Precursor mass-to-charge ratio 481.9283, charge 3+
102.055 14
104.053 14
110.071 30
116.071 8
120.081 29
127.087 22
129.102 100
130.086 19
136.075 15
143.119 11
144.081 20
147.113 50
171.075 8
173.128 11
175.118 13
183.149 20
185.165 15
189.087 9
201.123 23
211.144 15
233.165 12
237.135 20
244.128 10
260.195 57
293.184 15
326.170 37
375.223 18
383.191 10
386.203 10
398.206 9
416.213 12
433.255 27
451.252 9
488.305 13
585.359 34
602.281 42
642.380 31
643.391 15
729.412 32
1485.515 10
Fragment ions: y1 = 147.113, y2 = 260.195, y3 = 375.223, y4 = 488.305, y5 = 585.359, y5++ = 293.184, y6 = 642.380, y7 = 729.412, b4 = 416.213, b5++ = 244.128, b6 = 602.281, y1-H2O = 129.102, y1-NH3 = 130.086, b4-H2O = 398.206, a2 = 189.087, internal IS-CO = 173.128, internal PL-CO = 183.149, internal IS = 201.123, internal PL = 211.144, internal PLD = 326.170, internal GPLD = 383.191, internal DKAA = 386.203
Sequence: TDKAADISGPLDLK (confidence 0.99)
Mods: none
Calculated monoisotopic mass: 1442.7617 Da
Bond coverage: 10 of 13
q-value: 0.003
From protein: NADH dehydrogenase [ubiquinone] iron-sulfur protein 4, mitochondrial (LOC103507028, A0A3Q0INC3)
Termini: one end was not made by the enzyme

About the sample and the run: The biological source of the sample is Diaphorina citri. Digestion of the proteins employed trypsin. Spectra from Q Exactive.